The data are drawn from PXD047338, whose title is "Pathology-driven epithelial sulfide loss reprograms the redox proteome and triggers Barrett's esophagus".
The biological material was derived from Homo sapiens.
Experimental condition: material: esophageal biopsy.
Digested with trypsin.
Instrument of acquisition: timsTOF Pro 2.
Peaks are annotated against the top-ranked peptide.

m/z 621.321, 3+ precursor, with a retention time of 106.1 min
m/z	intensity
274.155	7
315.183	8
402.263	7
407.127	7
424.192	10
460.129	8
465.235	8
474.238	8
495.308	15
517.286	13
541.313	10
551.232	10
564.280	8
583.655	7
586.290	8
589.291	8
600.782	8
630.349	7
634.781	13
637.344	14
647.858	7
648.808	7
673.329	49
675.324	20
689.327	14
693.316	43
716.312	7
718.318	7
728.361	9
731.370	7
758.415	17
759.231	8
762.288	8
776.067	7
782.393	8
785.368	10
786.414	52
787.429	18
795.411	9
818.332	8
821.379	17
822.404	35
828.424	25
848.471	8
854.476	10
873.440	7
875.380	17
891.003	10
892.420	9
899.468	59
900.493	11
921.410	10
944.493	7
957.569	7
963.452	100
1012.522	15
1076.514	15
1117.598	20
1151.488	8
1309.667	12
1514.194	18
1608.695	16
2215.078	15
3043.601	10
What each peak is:
564.280  y(4)
693.316  y(5)
821.379  y(6)
892.420  y(7)
963.452  y(8)
474.238  b(5)
673.329  b(7)
786.414  b(8)
875.380  y(7)-NH3
758.415  a(8)
Best hit: M(ox)VGGIAQIIAAQEEM(ox)LR
Confidence: very high
Formula: C78H136N22O26S2 | Calculated monoisotopic mass: 1860.9438 Da | Backbone bonds with an ion: 8 of 16 | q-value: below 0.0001 | Protein: Talin-1 (TLN1, Q9Y490) | Position in protein: 2494-2510 | Organism: Homo sapiens | Residues whose order the peaks leave open: M1-I5, A6-Q7, E14-R17